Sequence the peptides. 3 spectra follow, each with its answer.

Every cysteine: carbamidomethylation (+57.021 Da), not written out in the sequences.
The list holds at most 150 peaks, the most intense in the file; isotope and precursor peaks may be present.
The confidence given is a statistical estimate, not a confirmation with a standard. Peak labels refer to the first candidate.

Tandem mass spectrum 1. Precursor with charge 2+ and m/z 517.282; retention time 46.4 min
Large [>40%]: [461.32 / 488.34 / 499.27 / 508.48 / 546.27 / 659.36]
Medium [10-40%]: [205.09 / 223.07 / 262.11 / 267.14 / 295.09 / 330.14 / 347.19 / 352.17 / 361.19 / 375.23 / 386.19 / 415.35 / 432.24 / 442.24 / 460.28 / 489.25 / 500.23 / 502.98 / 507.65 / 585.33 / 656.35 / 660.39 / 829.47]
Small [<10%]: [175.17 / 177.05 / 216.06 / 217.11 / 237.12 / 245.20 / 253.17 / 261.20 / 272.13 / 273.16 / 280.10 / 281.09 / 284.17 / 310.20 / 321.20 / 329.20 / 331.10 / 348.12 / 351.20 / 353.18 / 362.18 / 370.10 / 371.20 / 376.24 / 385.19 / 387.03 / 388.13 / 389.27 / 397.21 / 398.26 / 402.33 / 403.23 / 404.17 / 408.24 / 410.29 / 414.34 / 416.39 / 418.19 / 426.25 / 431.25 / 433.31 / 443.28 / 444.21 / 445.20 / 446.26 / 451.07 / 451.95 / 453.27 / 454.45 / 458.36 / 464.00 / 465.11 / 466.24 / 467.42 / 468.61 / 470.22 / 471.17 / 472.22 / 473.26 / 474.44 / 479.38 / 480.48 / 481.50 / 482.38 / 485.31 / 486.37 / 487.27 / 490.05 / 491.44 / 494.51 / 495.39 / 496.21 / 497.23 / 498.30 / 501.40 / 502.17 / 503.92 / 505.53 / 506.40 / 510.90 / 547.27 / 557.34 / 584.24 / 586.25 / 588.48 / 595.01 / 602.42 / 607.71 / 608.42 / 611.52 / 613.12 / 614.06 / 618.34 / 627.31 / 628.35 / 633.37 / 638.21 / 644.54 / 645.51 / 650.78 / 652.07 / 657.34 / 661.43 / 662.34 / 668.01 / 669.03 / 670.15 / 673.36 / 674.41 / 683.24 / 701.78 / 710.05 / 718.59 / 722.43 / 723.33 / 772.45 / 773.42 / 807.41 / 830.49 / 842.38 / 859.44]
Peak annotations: b2 (205.09) | y2 (361.19) | y3 (432.24) | y4 (546.27) | y4 M+1 (547.27) | b7-NH3 (656.35) | y5 (659.36) | b7 (673.36) | y6 (772.45) | y7 (829.47) | b8 (859.44)
Likeliest peptide: GFGLLNAWR
Certainty: 99%
Modifications: none
Intensity explained: 22%

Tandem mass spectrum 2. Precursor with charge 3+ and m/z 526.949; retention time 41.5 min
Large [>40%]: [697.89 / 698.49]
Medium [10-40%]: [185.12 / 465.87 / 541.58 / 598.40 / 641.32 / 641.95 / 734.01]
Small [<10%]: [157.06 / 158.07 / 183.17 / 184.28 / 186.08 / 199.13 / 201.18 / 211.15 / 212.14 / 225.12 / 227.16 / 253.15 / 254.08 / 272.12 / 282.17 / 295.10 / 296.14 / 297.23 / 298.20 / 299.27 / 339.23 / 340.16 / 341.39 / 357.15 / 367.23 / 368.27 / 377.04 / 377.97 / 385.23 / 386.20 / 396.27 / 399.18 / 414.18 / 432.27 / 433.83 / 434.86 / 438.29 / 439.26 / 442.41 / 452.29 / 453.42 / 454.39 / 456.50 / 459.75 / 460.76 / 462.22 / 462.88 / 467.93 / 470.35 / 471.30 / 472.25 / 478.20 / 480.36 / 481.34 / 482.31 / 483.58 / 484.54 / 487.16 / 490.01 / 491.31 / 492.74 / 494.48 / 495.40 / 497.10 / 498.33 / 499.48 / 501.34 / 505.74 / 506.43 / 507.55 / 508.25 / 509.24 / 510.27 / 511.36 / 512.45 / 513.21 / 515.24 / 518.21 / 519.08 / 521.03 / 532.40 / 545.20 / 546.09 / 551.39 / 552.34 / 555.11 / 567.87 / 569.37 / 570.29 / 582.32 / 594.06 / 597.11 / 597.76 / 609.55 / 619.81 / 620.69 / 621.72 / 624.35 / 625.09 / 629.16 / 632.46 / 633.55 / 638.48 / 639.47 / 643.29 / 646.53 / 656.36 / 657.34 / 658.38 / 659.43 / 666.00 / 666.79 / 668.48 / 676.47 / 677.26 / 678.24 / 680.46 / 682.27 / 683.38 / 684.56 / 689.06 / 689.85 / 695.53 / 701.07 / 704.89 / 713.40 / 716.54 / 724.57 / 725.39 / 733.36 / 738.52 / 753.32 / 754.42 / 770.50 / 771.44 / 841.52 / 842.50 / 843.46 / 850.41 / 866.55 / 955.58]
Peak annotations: y2 (295.10) | b3 (298.20) | b4-H2O (367.23) | b4 (385.23) | y8++ (462.22) | b5 (498.33) | y9++ (505.74) | b6 (569.37) | y12++ (641.32) | y5 (682.27) | b8 (713.40) | y14++ (733.36) | y6 (753.32)
Likeliest peptide: LALSIASGLAHLHM(+15.99)E
Certainty: 90%
Modifications: oxidation on M14
Intensity explained: 13%

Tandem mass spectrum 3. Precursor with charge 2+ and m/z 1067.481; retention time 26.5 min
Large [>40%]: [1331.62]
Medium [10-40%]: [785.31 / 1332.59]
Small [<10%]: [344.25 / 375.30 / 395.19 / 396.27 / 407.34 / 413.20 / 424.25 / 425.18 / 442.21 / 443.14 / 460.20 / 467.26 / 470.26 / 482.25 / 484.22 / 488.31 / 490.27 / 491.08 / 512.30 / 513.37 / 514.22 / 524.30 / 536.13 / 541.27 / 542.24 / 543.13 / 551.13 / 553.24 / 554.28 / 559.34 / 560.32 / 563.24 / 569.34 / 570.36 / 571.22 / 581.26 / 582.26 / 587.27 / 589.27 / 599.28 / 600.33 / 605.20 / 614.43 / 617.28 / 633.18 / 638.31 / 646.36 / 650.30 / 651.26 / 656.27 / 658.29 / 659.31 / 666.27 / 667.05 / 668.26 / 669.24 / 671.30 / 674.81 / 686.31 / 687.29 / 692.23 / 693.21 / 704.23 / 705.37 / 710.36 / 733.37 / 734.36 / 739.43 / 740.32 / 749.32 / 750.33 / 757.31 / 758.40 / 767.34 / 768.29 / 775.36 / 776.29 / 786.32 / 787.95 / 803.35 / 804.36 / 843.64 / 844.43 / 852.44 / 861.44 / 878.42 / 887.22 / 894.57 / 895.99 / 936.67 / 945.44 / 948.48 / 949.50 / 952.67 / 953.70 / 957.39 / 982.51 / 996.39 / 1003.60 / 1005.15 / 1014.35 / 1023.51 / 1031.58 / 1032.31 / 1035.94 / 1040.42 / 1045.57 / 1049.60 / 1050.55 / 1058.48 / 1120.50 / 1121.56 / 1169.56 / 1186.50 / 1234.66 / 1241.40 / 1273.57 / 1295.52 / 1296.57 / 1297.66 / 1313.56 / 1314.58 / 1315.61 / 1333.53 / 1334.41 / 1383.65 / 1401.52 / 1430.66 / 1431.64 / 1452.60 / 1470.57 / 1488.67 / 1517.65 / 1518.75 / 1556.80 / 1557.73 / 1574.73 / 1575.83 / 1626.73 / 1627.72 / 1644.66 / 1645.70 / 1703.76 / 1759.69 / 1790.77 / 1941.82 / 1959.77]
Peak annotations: y4 (490.27) | y6 (646.36) | y7 (733.37) | y15-H2O++ (750.33) | b8-H2O (785.31) | b8-H2O M+1 (786.32) | b8 (803.35) | b8 M+1 (804.36) | y8-NH3 (844.43) | y8 (861.44) | y19++ (945.44) | y9 (948.48) | y9 M+1 (949.50) | b10-H2O (996.39) | prec-H2O++ (1058.48) | y11 (1120.50) | b12 (1186.50) | y13-H2O (1313.56) | y13-NH3 (1314.58) | y13 (1331.62) | b14 (1401.52) | y14 (1430.66) | b15-H2O (1470.57) | y16-NH3 (1557.73) | y16 (1574.73) | b17-H2O (1626.73) | b17-H2O M+1 (1627.72) | b17 (1644.66) | y17 (1703.76) | b18 (1759.69) | y18 (1790.77) | b20-H2O (1941.82) | b20 (1959.77)
Likeliest peptide: EDVSEGSVPNGDSQSGVDSLR
Certainty: 99%
Modifications: none
Intensity explained: 60%

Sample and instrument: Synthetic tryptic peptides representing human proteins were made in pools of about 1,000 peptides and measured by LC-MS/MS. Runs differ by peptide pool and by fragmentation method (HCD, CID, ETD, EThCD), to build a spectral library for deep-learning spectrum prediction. Setup: Orbitrap Fusion ETD, CID. Origin: chemical peptide synthesis.